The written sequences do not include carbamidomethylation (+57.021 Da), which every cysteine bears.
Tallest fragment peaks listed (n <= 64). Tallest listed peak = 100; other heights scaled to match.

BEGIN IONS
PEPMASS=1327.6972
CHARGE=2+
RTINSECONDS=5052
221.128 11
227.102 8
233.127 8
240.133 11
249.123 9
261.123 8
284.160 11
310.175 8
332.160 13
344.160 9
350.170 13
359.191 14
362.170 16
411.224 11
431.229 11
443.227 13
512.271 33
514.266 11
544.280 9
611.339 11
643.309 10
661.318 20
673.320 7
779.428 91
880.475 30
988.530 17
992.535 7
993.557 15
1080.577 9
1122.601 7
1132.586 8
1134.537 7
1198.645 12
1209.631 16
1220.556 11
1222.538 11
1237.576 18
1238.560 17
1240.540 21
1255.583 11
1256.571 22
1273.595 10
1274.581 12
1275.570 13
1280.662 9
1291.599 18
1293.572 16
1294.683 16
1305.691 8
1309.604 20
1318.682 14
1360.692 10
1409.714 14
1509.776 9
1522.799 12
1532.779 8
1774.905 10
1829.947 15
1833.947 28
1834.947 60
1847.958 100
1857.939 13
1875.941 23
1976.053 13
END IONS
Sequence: unassigned
Observed mass: 2653.380 Da

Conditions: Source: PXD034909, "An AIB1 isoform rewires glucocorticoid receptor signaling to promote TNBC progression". The sample material stems from Homo sapiens. Sample conditions: strain: HEK-293T; material: cells; genotype: transient overexpression of murine AIB1 exon 5 skipped isoform (AIB1∆5); time: 24 h after transfection; treatment: pull-down with anti-AIB1 antibody; extract: AIB1 immunoprecipitate. Digestion of the proteins employed trypsin. Data were collected with HCD fragmentation on Orbitrap Fusion Lumos.